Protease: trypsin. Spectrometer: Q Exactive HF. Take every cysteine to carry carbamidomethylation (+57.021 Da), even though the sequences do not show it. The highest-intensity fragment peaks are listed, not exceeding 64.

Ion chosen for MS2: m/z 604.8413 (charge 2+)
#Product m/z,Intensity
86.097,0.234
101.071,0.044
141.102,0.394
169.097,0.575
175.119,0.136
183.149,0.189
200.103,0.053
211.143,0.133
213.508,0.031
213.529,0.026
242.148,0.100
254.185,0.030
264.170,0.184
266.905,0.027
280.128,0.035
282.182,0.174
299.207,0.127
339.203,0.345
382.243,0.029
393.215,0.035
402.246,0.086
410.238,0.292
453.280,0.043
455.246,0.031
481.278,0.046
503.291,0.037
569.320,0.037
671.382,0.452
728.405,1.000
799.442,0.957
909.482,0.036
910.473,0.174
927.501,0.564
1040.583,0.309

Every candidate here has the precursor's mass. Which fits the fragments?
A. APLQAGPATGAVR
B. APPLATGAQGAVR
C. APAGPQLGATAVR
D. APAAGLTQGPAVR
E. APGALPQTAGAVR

Chosen: A (APLQAGPATGAVR). Matching the b and y ions to the spectrum gives 13 for A, 5 for B, 4 for C, 6 for D and 7 for E.

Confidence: almost certain, 99%
Ions assigned: 86.10 [immonium L/I]; 101.07 [immonium Q]; 141.10 [a2]; 169.10 [b2]; 175.12 [y1]; 183.15 [int PL-CO]; 200.10 [int QA]; 211.14 [int PL]; 242.15 [int LQ]; 254.19 [a3]; 264.17 [b3-H2O]; 282.18 [b3]; 339.20 [int PLQ]; 382.24 [a4]; 393.22 [b4-NH3]; 402.25 [y4]; 410.24 [b4]; 453.28 [a5]; 455.25 [y10-H2O²⁺]; 481.28 [b5]; 503.29 [y5]; 569.32 [y12²⁺]; 671.38 [y7]; 728.41 [y8]; 799.44 [y9]; 909.48 [y10-H2O]; 910.47 [y10-NH3]; 927.50 [y10]; 1040.58 [y11]